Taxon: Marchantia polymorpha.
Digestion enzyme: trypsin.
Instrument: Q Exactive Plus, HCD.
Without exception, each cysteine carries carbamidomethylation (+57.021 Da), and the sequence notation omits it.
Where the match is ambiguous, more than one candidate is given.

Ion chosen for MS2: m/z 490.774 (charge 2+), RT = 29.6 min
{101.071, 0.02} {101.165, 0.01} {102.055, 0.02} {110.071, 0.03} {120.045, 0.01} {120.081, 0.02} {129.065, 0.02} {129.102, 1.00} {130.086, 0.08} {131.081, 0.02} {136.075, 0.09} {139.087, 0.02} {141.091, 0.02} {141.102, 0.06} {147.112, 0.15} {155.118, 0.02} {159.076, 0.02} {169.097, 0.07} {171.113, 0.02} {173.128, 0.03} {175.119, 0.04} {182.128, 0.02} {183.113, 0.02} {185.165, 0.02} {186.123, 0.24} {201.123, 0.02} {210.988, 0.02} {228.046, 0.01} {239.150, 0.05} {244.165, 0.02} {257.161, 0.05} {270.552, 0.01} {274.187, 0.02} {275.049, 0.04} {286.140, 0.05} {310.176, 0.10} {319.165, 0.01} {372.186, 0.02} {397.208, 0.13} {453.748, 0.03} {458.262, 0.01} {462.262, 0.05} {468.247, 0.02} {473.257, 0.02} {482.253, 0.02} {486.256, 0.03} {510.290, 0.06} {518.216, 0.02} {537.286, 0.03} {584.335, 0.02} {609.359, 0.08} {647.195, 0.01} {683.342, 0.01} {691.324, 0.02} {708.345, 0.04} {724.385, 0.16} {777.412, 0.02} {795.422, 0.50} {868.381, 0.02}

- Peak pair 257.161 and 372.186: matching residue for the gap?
  Gap of 115.025 observed, consistent with residue mass 115.027 for aspartate (D).

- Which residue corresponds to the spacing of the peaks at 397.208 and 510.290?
  Taking the difference yields 113.082, in agreement with leucine or isoleucine (L/I), residue mass 113.084.

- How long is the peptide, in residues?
  Residues: 9.

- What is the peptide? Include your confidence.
  GKADVLSYK (prob. 99%)

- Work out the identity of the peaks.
  y1-H2O at 129.102 | y1-NH3 at 130.086 | immonium Y at 136.075 | y1 at 147.112 | b2-NH3 at 169.097 | int. LS-CO at 173.128 | int. LS-H2O at 183.113 | b2 at 186.123 | int. LS at 201.123 | b3-H2O at 239.150 | b3 at 257.161 | int. ADV at 286.140 | y2 at 310.176 | b4 at 372.186 | y3 at 397.208 | y8-NH3++ at 453.748 | y8++ at 462.262 | y4 at 510.290 | b6 at 584.335 | y5 at 609.359 | y6 at 724.385 | y7-H2O at 777.412 | y7 at 795.422

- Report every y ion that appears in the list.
  y1, y2, y3, y4, y5, y6, y7 and y8.

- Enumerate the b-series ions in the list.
  b2, b3, b4 and b6.